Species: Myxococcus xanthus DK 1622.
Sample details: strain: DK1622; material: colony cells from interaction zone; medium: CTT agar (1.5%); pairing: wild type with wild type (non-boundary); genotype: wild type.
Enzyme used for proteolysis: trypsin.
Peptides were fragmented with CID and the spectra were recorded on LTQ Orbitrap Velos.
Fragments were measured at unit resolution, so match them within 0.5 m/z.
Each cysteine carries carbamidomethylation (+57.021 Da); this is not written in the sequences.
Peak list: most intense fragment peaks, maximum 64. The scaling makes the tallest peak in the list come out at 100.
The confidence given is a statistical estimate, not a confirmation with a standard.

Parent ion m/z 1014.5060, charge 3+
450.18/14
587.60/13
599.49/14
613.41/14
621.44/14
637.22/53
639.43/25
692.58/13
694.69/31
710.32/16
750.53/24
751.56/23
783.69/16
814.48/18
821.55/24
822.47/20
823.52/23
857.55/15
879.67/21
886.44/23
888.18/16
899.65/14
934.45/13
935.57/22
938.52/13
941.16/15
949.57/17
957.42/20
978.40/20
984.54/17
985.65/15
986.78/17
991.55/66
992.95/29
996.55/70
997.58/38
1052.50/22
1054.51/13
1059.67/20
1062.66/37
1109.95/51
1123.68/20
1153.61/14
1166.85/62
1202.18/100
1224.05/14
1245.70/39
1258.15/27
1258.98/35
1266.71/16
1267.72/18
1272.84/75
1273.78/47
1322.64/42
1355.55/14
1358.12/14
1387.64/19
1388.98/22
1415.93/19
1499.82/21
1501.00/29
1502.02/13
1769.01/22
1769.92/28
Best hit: GPDGAQLALDSQ[Deamidated]LGSGSVDPLAGLAYQHFR
Posterior probability: 0.55
Matched peaks:
1202.18,y(23)^2+
1272.84,y(11)
991.55,y(8)
1166.85,y(22)^2+
637.22,y(11)^2+
1109.95,y(21)^2+
1273.78,y(11) isotope
1322.64,y(25)^2+
1062.66,y(9)
1258.98,y(24)^2+
694.69,y(12)^2+
1769.92,b(19)
639.43,b(7)
821.55,y(6)
750.53,y(5)
823.52,b(9)
1052.50,y(20)^2+
935.57,y(18)-H2O^2+
1267.72,b(13)
710.32,b(8)
888.18,y(17)^2+
621.44,b(7)-H2O
938.52,b(10)
1054.51,b(23)^2+